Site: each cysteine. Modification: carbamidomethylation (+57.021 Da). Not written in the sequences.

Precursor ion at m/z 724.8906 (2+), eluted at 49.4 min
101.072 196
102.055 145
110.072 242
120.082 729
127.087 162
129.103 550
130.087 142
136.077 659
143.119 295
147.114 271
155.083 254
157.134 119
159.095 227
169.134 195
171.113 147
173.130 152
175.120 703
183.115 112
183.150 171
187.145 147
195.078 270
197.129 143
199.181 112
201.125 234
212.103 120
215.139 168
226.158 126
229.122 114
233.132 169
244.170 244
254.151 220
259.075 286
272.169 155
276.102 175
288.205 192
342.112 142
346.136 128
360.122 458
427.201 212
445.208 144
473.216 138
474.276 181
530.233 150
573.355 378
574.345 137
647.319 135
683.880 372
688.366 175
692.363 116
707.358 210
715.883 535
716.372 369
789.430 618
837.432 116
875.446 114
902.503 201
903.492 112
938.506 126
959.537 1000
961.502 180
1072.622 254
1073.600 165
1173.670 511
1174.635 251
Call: QM[+15.9949]TLGITDVWLR
ID confidence: near certain
Modified residues: oxidation on M2; Formula: C64H105N17O19S; Theoretical neutral mass: 1447.7493 Da; Precursor error: +11.9 ppm; Intensity explained: 44%; Bonds covered: 7 of 11; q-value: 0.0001; Protein match: Unconventional myosin-VIIb (MYO7B, Q6PIF6); Protein positions: 722-733; Protein's organism: Homo sapiens; Measured neutral mass: 1447.767 Da; Stretches of unproven order: Q1-M2, G5-I6, T7-D8, V9-W10
Fragment annotation:
mz,ion
175.12,y1 +R
288.21,y2 +L
573.36,y4 +VW
789.43,y6 +TD
959.54,y8 +GI
1072.62,y9 +L
1173.67,y10 +T
276.10,b2 +QM[+15.9949]
212.10,b2-CH4SO
259.08,b2-NH3
360.12,b3-NH3
530.23,b5-NH3
101.07,a1
715.88,precursor-H2O 2+
716.37,precursor-NH3 2+
143.12,internal LG-CO
171.11,internal LG
187.15,internal TL-CO
197.13,internal TL-H2O
215.14,internal TL
159.10,imm W

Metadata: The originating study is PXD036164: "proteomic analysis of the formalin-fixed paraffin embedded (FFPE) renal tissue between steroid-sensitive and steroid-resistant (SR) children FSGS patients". The specimen is from Homo sapiens. Conditions of this sample: material: kidney biopsy, formalin-fixed paraffin-embedded; clinical group: focal segmental glomerulosclerosis (children). Proteins were cut into peptides with trypsin. Instrument: Q Exactive HF, HCD.